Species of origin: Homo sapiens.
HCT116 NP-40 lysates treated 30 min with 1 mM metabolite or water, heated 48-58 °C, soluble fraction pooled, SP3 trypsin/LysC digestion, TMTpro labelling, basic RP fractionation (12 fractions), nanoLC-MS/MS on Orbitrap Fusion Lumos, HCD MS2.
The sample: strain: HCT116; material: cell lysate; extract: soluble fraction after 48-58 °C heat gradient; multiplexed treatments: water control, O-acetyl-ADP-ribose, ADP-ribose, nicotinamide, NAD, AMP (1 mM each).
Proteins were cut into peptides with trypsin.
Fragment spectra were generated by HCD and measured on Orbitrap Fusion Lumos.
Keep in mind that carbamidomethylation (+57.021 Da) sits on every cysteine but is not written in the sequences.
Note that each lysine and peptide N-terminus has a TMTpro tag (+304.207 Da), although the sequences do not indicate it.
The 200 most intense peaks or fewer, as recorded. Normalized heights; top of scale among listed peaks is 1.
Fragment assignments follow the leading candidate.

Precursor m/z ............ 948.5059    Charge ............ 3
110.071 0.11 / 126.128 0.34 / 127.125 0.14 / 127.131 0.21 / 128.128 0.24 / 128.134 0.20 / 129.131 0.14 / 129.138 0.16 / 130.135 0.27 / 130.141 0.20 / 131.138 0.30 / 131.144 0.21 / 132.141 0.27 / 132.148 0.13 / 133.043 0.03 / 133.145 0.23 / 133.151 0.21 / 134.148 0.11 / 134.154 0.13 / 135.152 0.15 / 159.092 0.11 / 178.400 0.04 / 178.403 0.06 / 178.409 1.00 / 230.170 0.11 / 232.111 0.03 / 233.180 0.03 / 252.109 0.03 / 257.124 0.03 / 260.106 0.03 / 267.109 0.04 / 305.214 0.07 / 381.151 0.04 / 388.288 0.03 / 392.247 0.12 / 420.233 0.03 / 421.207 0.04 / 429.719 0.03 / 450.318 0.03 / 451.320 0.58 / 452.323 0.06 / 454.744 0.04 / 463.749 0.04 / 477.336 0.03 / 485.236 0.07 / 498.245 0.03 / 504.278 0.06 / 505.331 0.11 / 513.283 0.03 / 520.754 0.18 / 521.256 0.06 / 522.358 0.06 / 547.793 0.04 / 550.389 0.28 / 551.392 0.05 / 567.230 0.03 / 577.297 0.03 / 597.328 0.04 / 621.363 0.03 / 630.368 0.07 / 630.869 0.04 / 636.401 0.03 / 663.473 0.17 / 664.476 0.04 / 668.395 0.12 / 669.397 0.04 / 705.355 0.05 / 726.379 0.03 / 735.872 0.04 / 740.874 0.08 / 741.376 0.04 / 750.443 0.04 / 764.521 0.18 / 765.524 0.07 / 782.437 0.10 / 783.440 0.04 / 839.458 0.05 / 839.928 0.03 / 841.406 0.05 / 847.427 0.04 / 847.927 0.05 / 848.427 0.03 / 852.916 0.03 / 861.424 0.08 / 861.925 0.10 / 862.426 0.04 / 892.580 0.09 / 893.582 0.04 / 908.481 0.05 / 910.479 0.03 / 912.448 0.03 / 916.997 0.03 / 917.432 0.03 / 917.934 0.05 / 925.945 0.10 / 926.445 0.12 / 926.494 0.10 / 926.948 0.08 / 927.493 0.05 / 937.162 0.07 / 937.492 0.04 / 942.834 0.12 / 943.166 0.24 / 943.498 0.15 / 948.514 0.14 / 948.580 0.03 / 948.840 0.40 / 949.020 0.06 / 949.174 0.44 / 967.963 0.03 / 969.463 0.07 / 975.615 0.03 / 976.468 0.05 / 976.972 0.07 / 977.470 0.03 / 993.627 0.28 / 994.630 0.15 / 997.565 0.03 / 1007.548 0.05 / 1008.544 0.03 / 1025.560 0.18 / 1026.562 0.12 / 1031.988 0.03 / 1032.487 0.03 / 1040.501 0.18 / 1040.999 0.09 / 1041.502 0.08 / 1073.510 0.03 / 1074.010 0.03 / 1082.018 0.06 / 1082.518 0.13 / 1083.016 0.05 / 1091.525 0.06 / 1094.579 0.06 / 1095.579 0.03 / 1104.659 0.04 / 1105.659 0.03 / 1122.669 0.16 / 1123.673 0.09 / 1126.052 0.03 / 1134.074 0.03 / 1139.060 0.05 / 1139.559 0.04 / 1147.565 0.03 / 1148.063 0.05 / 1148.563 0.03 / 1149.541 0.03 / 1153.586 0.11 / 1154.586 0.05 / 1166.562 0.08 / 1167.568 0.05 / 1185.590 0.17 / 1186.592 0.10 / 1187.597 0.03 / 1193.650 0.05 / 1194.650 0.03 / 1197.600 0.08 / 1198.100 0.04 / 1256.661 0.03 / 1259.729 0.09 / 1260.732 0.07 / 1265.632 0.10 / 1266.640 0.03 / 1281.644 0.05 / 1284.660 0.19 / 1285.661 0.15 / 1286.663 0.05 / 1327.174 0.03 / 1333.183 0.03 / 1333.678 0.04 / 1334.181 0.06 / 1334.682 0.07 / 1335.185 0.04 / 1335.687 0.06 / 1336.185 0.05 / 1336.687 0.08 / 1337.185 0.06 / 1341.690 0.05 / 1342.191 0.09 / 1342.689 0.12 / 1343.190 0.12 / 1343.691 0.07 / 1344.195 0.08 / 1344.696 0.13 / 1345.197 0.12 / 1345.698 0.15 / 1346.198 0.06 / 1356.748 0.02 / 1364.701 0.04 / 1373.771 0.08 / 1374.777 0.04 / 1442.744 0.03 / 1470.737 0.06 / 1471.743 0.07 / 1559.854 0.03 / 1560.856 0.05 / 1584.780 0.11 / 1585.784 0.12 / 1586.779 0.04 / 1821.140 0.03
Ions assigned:
y1 451.320
y2 550.389
y3 663.473
y4 764.521
y5 892.580
y6 993.627
y7 1122.669
y8 1259.729
y8++ 630.368
y9 1373.771
y10 1559.854
b1 392.247
b2 505.331
b3 668.395
b4 782.437
b5 839.458
b6 926.494
b7 1025.560
b8 1185.590
b9 1284.660
b10 1470.737
b11 1584.780
b12++ 861.424
b13++ 925.945
b14++ 976.468
b15++ 1040.501
b17++ 1147.565
y6-H2O 975.615
y7-H2O 1104.659
y8-H2O++ 621.363
y9-NH3 1356.748
b6-H2O 908.481
b7-H2O 1007.548
b12-NH3++ 852.916
b13-NH3++ 917.432
b14-NH3++ 967.963
b15-NH3++ 1031.988
b16-H2O++ 1082.018
b16-NH3++ 1082.518
b17-NH3++ 1139.060
a2 477.336
a7 997.565
a9 1256.661
a10 1442.744
prec-NH3+++ 942.834
int. VC-CO 232.111
int. NH 252.109
int. VC 260.106
int. HE 267.109
int. NHE 381.151
int. WNHE 567.230
immonium H 110.071
immonium C(cam) 133.043
immonium W 159.092
tag ion 305.214
tag reporter 126.128
tag reporter 127.125
tag reporter 127.131
tag reporter 128.128
tag reporter 128.134
tag reporter 129.131
tag reporter 129.138
tag reporter 130.135
tag reporter 130.141
tag reporter 131.138
tag reporter 131.144
tag reporter 132.141
tag reporter 132.148
tag reporter 133.145
tag reporter 133.151
tag reporter 134.148
tag reporter 134.154
tag reporter 135.152
y1 M+1 452.323
y2 M+1 551.392
y8++ M+1 630.869
y3 M+1 664.476
b3 M+1 669.397
y4 M+1 765.524
b4 M+1 783.440
b12++ M+1 861.925
b12++ M+2 862.426
y5 M+1 893.582
b13-NH3++ M+1 917.934
b13++ M+1 926.445
b13++ M+2 926.948
b6 M+1 927.493
prec-NH3+++ M+1 943.166
prec-NH3+++ M+2 943.498
b14++ M+1 976.972
b14++ M+2 977.470
y6 M+1 994.630
b7-H2O M+1 1008.544
b7 M+1 1026.562
b15-NH3++ M+1 1032.487
b15++ M+1 1040.999
b15++ M+2 1041.502
b16-NH3++ M+1 1083.016
y7-H2O M+1 1105.659
y7 M+1 1123.673
b17-NH3++ M+1 1139.559
b17++ M+1 1148.063
b17++ M+2 1148.563
b8 M+1 1186.592
b8 M+2 1187.597
y8 M+1 1260.732
b9 M+1 1285.661
b9 M+2 1286.663
y9 M+1 1374.777
b10 M+1 1471.743
y10 M+1 1560.856
b11 M+1 1585.784
b11 M+2 1586.779
Sequence: SLYNGSVCVWNHETQTLVK (99%)
Mods: only the fixed ones | Chemical formula: C114[13C]14H201N29[15N]4O37S | Calculated mass: 2842.4933 Da | Bonds covered: 18 of 18 | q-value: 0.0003 | From protein: Coatomer subunit beta' (COPB2, P35606) | Position in protein: 33-51 | Specificity: one end was not made by the enzyme